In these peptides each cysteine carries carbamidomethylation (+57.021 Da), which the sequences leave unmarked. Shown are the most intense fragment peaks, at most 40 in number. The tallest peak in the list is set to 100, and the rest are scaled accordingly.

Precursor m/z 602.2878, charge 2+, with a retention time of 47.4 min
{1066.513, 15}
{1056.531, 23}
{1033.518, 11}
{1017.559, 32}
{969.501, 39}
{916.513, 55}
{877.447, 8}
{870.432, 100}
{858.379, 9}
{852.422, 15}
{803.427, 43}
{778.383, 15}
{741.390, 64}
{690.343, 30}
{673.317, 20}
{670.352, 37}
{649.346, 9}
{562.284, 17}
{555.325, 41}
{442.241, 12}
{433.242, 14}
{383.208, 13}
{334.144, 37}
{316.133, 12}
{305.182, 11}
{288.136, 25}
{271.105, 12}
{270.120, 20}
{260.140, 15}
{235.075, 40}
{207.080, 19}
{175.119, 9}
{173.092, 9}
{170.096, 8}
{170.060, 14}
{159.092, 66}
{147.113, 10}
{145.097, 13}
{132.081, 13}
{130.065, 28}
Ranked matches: {"M(ox)SVEADIN(-nh3)GLR": "70%"}
Neutral mass: 1202.561 Da
Assignments: y1 175.119; y4 442.241; y5 555.325; y6 670.352; y7 741.390; y8 870.432; y9 969.501; y10 1056.531; b2 235.075; b3 334.144; y8-H2O 852.422; b3-H2O 316.133; a2 207.080

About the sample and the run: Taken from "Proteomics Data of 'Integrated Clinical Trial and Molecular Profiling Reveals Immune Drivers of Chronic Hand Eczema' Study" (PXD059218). The material is from Homo sapiens. Recorded for this sample: material: skin. Proteolysis: trypsin. Instrument and fragmentation method: Orbitrap Exploris 480, HCD.